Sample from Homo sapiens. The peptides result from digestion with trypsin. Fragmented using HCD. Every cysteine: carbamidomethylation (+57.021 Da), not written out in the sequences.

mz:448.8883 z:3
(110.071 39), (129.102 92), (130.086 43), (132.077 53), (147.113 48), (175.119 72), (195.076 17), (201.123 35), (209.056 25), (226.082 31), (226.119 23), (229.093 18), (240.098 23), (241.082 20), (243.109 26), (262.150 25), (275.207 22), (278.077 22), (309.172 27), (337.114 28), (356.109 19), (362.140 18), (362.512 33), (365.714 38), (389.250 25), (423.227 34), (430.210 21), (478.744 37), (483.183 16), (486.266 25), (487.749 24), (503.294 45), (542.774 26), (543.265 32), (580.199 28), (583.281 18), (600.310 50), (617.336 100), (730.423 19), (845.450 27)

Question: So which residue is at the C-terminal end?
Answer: Lysine, i.e. K.

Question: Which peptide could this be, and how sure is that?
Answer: NQQEDINNNKK
Match probability: 99%

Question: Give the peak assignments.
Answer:
  617.336 y5
  129.102 y1-H2O
  600.310 y5-NH3
  147.113 y1
  503.294 y4
  130.086 y1-NH3
  365.714 y6^2
  478.744 y8-H2O^2
  423.227 y7^2
  543.265 y9-NH3^2
  226.082 b2-NH3
  309.172 y5^2
  845.450 y7
  542.774 y9-H2O^2
  243.109 b2
  486.266 y4-NH3
  389.250 y3
  487.749 y8^2
  275.207 y2
  730.423 y6
  229.093 int(NN)
  483.183 b4-NH3